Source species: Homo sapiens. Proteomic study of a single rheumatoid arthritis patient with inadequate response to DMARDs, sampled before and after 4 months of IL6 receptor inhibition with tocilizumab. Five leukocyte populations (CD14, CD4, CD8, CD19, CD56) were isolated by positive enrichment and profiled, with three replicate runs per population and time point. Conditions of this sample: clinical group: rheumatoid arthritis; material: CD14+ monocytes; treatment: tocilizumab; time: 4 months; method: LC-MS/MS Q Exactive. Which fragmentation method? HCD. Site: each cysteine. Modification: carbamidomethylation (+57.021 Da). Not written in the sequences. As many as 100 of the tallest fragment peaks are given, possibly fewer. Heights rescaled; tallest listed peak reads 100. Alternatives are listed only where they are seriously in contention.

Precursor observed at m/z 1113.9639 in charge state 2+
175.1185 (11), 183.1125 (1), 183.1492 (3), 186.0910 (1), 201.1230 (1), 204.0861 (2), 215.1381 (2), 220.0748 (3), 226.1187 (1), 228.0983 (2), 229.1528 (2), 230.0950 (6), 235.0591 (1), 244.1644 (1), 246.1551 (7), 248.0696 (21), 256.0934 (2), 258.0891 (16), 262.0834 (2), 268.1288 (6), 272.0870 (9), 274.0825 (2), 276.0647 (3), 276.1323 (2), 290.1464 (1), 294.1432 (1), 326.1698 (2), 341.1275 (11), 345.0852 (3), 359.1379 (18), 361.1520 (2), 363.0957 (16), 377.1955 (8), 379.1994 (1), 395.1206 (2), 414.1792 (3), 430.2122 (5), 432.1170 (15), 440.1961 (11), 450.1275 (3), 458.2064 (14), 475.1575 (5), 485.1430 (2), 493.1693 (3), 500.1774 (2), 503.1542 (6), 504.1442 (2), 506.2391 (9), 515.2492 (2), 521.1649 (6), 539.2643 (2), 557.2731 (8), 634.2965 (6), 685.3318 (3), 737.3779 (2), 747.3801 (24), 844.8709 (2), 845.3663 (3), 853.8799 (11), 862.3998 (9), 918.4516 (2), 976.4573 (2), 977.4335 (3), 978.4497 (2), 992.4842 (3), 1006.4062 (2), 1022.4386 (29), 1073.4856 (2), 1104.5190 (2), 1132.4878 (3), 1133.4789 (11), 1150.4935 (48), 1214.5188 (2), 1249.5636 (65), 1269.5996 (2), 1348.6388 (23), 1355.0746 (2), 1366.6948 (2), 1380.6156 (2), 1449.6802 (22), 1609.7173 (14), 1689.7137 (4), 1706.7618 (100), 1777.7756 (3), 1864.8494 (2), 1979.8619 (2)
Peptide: SCDSAPCTVVQCDLQEMAR
P(correct): 99%
Other possibilities: none in contention
Mods: only the fixed ones; Formula: C86H143N27O34S4; Monoisotopic mass: 2225.9174 Da; Precursor mass error: -1.8 ppm; Share of listed intensity explained: 82%
Annotated peaks: y1 = 175.1185, y2 = 246.1551, y3 = 377.1955, y4 = 506.2391, y5 = 634.2965, y6 = 747.3801, y7 = 862.3998, y8 = 1022.4386, y9 = 1150.4935, y10 = 1249.5636, y11 = 1348.6388, y12 = 1449.6802, y13 = 1609.7173, y14 = 1706.7618, y14++ = 853.8799, y17 = 1979.8619, b2 = 248.0696, b3 = 363.0957, b4 = 450.1275, b5 = 521.1649, y9-H2O = 1132.4878, y9-NH3 = 1133.4789, b3-H2O = 345.0852, b4-H2O = 432.1170, b5-H2O = 503.1542, a2 = 220.0748, a5 = 493.1693, int(TV-H2O) = 183.1125, int(TV) = 201.1230, int(PC-CO) = 230.0950, int(PC) = 258.0891, int(CT) = 262.0834, int(CD) = 276.0647, int(PCT-H2O) = 341.1275, int(PCT) = 359.1379, int(CTV) = 361.1520, int(PCTV) = 458.2064, int(PCTVV) = 557.2731, int(PCTVVQ) = 685.3318